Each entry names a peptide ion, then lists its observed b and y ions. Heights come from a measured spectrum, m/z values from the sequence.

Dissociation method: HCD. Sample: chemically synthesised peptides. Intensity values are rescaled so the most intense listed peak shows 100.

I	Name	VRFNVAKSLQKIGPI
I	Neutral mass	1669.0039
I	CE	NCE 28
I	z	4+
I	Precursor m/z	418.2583
Ion m/z	INTENSITY	assignment
132.102	9.0	y1
229.155	25.0	y2
256.177	15.0	b2
259.148	9.0	b4++
286.176	25.0	y3
308.682	3.0	b5++
344.200	2.0	b6++
385.248	2.0	y11+++
399.260	4.0	y4
403.245	13.0	b3
408.248	2.0	b7++
451.764	9.0	b8++
462.286	2.0	b12+++
472.285	12.0	y13+++
481.293	32.0	b13+++
492.316	30.0	y9++
508.306	14.0	b9++
513.644	9.0	b14+++
517.288	100.0	b4
524.319	30.0	y14+++
527.355	28.0	y5
527.835	70.0	y10++
572.335	8.0	b10++
577.369	14.0	y11++
616.357	16.0	b5
634.390	6.0	y12++
636.383	5.0	b11++
655.414	13.0	y6
687.394	12.0	b6
721.436	2.0	b13++
768.498	4.0	y7
815.489	3.0	b7
855.530	20.0	y8

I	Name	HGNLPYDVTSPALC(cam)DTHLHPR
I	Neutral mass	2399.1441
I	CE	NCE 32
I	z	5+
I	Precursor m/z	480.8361
Ion m/z	INTENSITY	assignment
175.119	29.0	y1
195.088	18.0	b2
260.137	6.0	b5++
272.172	39.0	y2
309.131	37.0	b3
330.190	5.0	y5++
380.714	3.0	y6++
399.182	10.0	b7++
409.231	28.0	y3
422.215	100.0	b4
438.228	4.0	y7++
439.556	7.0	y11+++
448.717	5.0	b8++
499.241	6.0	b9++
518.243	18.0	y8++
519.267	5.0	b5
522.315	21.0	y4
574.785	7.0	y9++
610.304	6.0	y10++
658.830	8.0	y11++
682.331	7.0	b6
683.344	2.0	b13++
702.346	2.0	y12++
760.421	5.0	y6
797.358	29.0	b7
802.404	3.0	y14++
875.448	4.0	y7
896.426	5.0	b8
997.474	3.0	b9
1035.479	4.0	y8

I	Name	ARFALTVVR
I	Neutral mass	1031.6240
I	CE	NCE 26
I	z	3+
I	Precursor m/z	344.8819
Ion m/z	INTENSITY	assignment
175.119	22.0	y1
187.132	5.0	y3++
223.629	2.0	b4++
228.146	7.0	b2
237.655	8.0	y4++
274.187	68.0	y2
330.695	5.0	b6++
373.256	71.0	y3
375.214	19.0	b3
446.251	100.0	b4
474.303	98.0	y4
559.335	54.0	b5
587.388	6.0	y5
660.383	13.0	b6

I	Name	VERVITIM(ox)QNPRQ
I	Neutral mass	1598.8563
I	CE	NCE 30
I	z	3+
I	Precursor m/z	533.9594
Ion m/z	INTENSITY	assignment
147.076	17.9	y1
200.619	7.7	y3++
303.178	5.1	y2
349.713	12.8	b6++
385.219	7.7	b3
395.187	23.1	y6++
400.230	100.0	y3
406.255	5.1	b7++
451.729	7.7	y7++
479.773	5.1	b8++
484.288	10.3	b4
514.273	56.4	y4
597.372	30.8	b5
642.332	82.0	y5
686.380	7.7	y11++
698.420	74.4	b6
727.401	7.7	b12++
750.901	7.7	y12++
789.367	53.9	y6
811.504	48.7	b7
902.451	5.1	y7
958.539	12.8	b8

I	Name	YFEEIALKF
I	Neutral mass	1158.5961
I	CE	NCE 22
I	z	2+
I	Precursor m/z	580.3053
Ion m/z	INTENSITY	assignment
166.086	25.0	y1
294.181	32.0	y2
311.139	49.0	b2
407.265	9.0	y3
440.182	12.0	b3
478.302	21.0	y4
497.766	17.0	b8++
498.774	5.0	y8++
569.224	13.0	b4
591.386	14.0	y5
682.308	11.0	b5
720.429	21.0	y6
753.345	23.0	b6
849.472	100.0	y7
866.429	31.0	b7
994.524	10.0	b8
996.540	19.0	y8

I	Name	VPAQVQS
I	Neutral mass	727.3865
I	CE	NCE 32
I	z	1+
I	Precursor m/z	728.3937
Ion m/z	INTENSITY	assignment
197.128	14.0	b2
234.108	10.0	y2
268.166	8.0	b3
333.177	3.0	y3
396.224	100.0	b4
461.235	4.0	y4
495.293	42.0	b5
532.273	2.0	y5
623.351	16.0	b6
629.325	21.0	y6

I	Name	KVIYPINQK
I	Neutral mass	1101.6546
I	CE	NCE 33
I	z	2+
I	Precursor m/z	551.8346
Ion m/z	INTENSITY	assignment
147.113	5.2	y1
228.171	11.3	b2
275.171	6.2	y2
300.179	1.0	y5++
341.255	9.3	b3
389.214	34.0	y3
502.298	5.2	y4
504.318	10.3	b4
599.351	100.0	y5
601.371	3.1	b5
714.455	3.1	b6
762.414	40.2	y6
828.498	2.1	b7
875.499	32.0	y7
974.567	13.4	y8

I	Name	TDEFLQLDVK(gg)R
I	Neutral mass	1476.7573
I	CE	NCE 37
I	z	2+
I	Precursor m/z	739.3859
Ion m/z	INTENSITY	assignment
175.119	29.0	y1
217.082	79.0	b2
346.124	75.0	b3
417.257	14.0	y2
493.193	23.0	b4
516.325	58.0	y3
631.352	55.0	y4
744.436	78.0	y5
872.495	100.0	y6
985.579	73.0	y7
1132.647	27.0	y8
1261.690	3.0	y9

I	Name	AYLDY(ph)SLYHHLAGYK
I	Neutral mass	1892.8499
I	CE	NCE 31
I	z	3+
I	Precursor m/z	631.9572
Ion m/z	INTENSITY	assignment
147.113	28.0	y1
235.108	45.0	b2
310.176	6.0	y2
344.692	10.0	y6++
367.198	11.0	y3
438.235	16.0	y4
551.319	9.0	y5
688.378	22.0	y6
716.326	31.0	y11++
773.840	75.0	y12++
825.437	24.0	y7
830.382	100.0	y13++
988.500	9.0	y8

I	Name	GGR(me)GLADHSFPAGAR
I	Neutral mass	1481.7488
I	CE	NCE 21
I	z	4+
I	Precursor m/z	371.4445
Ion m/z	INTENSITY	assignment
175.119	7.0	y1
236.137	8.0	y5++
246.156	3.0	y2
303.178	65.0	y3
374.215	24.0	y4
389.701	7.0	b8++
433.217	32.0	b9++
471.267	6.0	y5
506.752	100.0	b10++
514.749	1.0	y10++

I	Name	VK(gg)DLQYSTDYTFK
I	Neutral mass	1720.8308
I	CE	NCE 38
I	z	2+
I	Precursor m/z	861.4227
Ion m/z	INTENSITY	assignment
147.113	63.0	y1
294.181	100.0	y2
342.214	18.0	b2
395.229	81.0	y3
457.241	43.0	b3
558.292	88.0	y4
570.325	12.0	b4
673.319	41.0	y5
698.383	10.0	b5
774.367	40.0	y6
861.399	99.0	y7
1024.462	82.0	y8
1152.521	20.0	y9
1265.605	25.0	y10
1380.632	39.0	y11

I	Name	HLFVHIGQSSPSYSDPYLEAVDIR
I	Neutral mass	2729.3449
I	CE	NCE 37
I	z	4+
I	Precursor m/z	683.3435
Ion m/z	INTENSITY	assignment
175.119	28.0	y1
251.150	32.0	b2
288.203	100.0	y2
374.219	7.0	b6++
398.219	8.0	b3
402.729	4.0	b7++
403.230	11.0	y3
466.759	11.0	b8++
485.246	3.0	b13+++
497.287	13.0	b4
502.298	13.0	y4
510.275	9.0	b9++
514.256	4.0	b14+++
553.791	8.0	b10++
573.336	36.0	y5
634.346	15.0	b5
645.833	20.0	b12++
702.378	58.0	y6
727.365	6.0	b13++
747.430	14.0	b6
804.452	4.0	b7
815.462	50.0	y7
827.408	3.0	y22+++
828.394	18.0	b15++
856.412	4.0	y15++
932.510	9.0	b8
978.525	17.0	y8
1019.542	4.0	b9
1075.578	22.0	y9
1106.574	8.0	b10

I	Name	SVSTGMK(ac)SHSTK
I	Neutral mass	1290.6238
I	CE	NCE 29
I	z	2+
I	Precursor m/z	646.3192
Ion m/z	INTENSITY	assignment
147.113	5.0	y1
187.108	48.0	b2
248.160	5.0	y2
274.140	11.0	b3
335.193	9.0	y3
459.229	17.0	y8++
472.251	5.0	y4
509.753	26.0	y9++
553.269	100.0	y10++
559.283	20.0	y5
602.803	7.0	y11++
729.389	19.0	y6
860.429	11.0	y7
917.451	47.0	y8
957.446	2.0	b9
1018.499	26.0	y9
1044.478	2.0	b10
1105.531	77.0	y10
1145.526	2.0	b11